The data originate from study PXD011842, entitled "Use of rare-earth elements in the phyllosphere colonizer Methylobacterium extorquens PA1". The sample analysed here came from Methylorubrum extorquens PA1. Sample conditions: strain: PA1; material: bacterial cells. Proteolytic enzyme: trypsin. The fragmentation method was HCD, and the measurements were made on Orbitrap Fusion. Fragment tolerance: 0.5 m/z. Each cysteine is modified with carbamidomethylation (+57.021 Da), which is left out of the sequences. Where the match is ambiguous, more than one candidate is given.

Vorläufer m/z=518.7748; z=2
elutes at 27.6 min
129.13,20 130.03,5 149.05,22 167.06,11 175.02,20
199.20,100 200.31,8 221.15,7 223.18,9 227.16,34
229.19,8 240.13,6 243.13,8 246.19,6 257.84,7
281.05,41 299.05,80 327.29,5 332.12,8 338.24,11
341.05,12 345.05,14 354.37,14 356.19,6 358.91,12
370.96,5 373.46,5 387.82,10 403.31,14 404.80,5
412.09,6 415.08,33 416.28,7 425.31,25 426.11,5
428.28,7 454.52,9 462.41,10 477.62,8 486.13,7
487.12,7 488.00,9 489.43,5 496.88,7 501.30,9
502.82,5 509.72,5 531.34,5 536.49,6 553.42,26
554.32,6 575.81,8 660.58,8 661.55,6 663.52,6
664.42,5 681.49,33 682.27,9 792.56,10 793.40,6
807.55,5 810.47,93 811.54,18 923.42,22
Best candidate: LLEQQSYR (prob. 0.99)
Elemental formula: C45H73N13O15 | Monoisotopic mass: 1035.5349 Da | Mass error: +0.1 ppm | Matched intensity: 43% | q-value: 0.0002 | Observed mass: 1035.535 Da
Matched peaks:
y1: 175.02
a2: 199.20
b2: 227.16
y2 or b3-H2O: 338.24
b3: 356.19
y3: 425.31
y7++: 462.41
y4: 553.42
y4 M+1: 554.32
y5-H2O: 663.52
y5: 681.49
y6: 810.47
y6 M+1: 811.54
y7: 923.42